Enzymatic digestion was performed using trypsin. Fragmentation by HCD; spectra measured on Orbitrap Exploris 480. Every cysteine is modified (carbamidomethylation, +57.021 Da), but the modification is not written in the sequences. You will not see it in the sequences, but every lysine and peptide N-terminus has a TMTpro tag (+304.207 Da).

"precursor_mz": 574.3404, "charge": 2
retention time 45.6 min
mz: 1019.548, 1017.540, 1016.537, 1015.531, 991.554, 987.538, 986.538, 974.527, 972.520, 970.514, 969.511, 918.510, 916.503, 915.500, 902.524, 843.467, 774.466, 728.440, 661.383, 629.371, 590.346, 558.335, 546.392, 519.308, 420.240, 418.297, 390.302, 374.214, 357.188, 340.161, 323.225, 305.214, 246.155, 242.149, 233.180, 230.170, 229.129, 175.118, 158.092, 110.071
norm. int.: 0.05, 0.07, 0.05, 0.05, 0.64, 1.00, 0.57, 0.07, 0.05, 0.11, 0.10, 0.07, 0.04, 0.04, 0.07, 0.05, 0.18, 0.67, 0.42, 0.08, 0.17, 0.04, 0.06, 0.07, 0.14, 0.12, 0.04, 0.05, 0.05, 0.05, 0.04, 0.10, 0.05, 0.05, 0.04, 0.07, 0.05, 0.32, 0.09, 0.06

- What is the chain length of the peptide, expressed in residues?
  A total of 8 residues.

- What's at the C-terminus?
  Arginine (R).

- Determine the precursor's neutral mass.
  It is 1146.666 Da, since (m/z − 1.00728) × 2 gives that value.

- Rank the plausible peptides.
  DVAAIQAR
P(correct): 0.99

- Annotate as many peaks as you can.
  y1-NH3 (158.09); y1 (175.12); y2-NH3 (229.13); int(IQ) (242.15); y2 (246.16); intact tag (305.21); y3-NH3 (357.19); y3 (374.21); b1 (420.24); b2 (519.31); y5 (558.34); b3 (590.35); y6 (629.37); b4 (661.38); y7 (728.44); b5 (774.47); b6 (902.52)

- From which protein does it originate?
  Spectrin beta chain, erythrocytic (SPTB, P11277), residues 1003 to 1010.

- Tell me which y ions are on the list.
  y1, y2, y3, y5, y6 and y7.

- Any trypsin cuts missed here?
  No site was missed.

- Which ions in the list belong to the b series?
  b1, b2, b3, b4, b5 and b6.